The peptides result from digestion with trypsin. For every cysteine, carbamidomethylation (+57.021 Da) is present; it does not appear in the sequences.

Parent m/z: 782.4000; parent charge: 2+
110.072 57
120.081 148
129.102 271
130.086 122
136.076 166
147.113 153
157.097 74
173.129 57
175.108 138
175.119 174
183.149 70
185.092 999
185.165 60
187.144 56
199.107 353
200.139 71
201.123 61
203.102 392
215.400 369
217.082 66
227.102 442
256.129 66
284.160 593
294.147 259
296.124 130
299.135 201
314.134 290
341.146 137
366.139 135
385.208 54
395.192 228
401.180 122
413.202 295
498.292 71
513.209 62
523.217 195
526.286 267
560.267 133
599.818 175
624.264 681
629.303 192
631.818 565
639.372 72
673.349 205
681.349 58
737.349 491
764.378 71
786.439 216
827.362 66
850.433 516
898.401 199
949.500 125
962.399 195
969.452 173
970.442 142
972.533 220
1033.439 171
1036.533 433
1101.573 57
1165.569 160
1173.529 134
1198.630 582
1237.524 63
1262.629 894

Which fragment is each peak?
147.113 y1 +K, 294.147 y2 +M[Oxidation], 523.217 y4 +ND, 624.264 y5 +T, 737.349 y6 +I, 850.433 y7 +L, 949.500 y8 +V, 1036.533 y9 +S, 1165.569 y10 +E, 1262.629 y11 +P, 631.818 y11(2+), 681.349 y12(2+) +V, 203.102 b2 +TT, 129.102 y1-H2O, 130.086 y1-NH3, 560.267 y5-CH4SO, 673.349 y6-CH4SO, 786.439 y7-CH4SO, 972.533 y9-CH4SO, 1101.573 y10-CH4SO, 1198.630 y11-CH4SO, 599.818 y11-CH4SO(2+), 185.092 b2-H2O, 284.160 b3-H2O, 175.108 a2, 173.129 internal TV-CO, 199.107 internal PE-CO, 201.123 internal TV, 217.082 internal ES, 227.102 internal PE, 296.124 internal PES-H2O, 314.134 internal PES, 413.202 internal VPES, 526.286 internal PESVL, 639.372 internal PESVLI

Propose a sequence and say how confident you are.
TTVPESVLITNDM[Oxidation]K
Match probability: 99%

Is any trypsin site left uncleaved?
None present.

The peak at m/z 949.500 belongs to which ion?
m/z 949.500 is due to y8, that is, the last 8 residues (VLITNDMK), charge 1+.

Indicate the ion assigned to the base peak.
Assignment for m/z 185.092: b2-H2O, i.e. the first 2 residues (TT), charge 1+ after loss of water.

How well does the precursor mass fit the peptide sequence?
Theoretical m/z 782.4004; mass error -0.5 ppm.